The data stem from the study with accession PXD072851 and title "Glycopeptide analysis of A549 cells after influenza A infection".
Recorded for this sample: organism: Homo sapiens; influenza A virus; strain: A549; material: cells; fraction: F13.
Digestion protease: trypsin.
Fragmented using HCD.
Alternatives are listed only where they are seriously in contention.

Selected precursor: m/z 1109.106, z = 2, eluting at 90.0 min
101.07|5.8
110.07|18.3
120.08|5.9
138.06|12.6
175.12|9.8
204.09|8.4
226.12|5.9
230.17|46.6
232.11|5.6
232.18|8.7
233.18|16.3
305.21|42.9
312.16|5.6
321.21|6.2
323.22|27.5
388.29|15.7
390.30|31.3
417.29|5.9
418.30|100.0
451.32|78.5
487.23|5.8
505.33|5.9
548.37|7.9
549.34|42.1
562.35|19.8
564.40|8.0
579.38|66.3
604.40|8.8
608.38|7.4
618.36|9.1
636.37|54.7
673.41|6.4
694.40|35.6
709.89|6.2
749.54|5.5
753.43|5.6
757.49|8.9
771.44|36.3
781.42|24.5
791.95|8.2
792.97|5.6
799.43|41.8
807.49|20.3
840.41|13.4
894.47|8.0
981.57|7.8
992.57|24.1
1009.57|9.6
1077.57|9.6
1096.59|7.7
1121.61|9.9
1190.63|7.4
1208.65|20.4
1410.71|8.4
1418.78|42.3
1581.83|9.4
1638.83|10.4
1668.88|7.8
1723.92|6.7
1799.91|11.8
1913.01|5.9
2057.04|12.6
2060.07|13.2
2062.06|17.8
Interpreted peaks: {"451.32": "y1+ +K(+304.21)", "579.38": "y2+ +Q", "694.40": "y3+ +D", "807.49": "y4+ +L", "992.57": "y6+ +GQ", "1121.61": "y7+ +E", "1208.65": "y8+ +S", "1418.78": "y10+ +PL", "709.89": "y10++", "1581.83": "y11+ +Y", "1668.88": "y12+ +S", "1799.91": "y13+ +M", "418.30": "b1+ +(+304.21)-L", "549.34": "b2+ +M", "636.37": "b3+ +S", "799.43": "b4+ +Y", "1009.57": "b6+ +PL", "1096.59": "b7+ +S", "1638.83": "b12+", "562.35": "y2-NH3+", "1190.63": "y8-H2O+", "618.36": "b3-H2O+", "781.42": "b4-H2O+", "390.30": "a1+", "608.38": "a3+", "771.44": "a4+", "981.57": "a6+", "101.07": "immonium Q", "305.21": "cleaved tag"}
Rank 1: (+304.21)-LMSYPLSEGQLDQK(+304.21) (prob. 0.99)
PTMs: a TMTpro tag on the N-terminus and a TMTpro tag on K14; Theoretical neutral mass: 2216.2008 Da; Matched intensity: 68%; Species: Homo sapiens; Peptide ends: one end was not made by the enzyme